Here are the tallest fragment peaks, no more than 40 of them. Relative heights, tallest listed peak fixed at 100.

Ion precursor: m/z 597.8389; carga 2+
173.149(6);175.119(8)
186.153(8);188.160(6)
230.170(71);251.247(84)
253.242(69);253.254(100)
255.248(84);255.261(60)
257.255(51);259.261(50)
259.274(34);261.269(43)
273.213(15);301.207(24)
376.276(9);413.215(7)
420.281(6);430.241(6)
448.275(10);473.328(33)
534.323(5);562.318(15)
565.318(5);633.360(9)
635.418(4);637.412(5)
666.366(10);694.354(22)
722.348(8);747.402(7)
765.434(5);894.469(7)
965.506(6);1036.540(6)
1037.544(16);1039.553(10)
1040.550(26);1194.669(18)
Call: [TMT6plex]-TFSTVPASR
Confidence: probable
Other possibilities: none
Elemental formula: C50[13C]4H88N13[15N]O16
Calculated mass: 1193.6607 Da
Mass error: +2.1 ppm
Matched intensity: 14%
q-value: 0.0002
From protein: Dynein heavy chain 1, cytosolic (MGAL_10B028898, A0A8B6BRE7)
Residues: 2259-2267
Organism: Mytilus galloprovincialis
Neutral mass: 1193.663 Da
Explained peaks: y1 175.119; cleaved tag 230.170; y4-NH3 413.215; y4 430.241; b3 565.318; b4 666.366; b5 765.434; prec 1194.669

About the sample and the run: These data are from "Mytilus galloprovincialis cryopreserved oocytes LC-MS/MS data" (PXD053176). The sample originates from Mytilus galloprovincialis. Experimental condition: material: oocytes; multiplexed conditions: seawater control, DMSO 1.5 M, ethylene glycol 1.5 M, each cryoprotectant with flash freezing or monitored slow freezing; fraction: 6. The enzyme used for digestion was trypsin. Instrument of acquisition: LTQ Orbitrap Elite.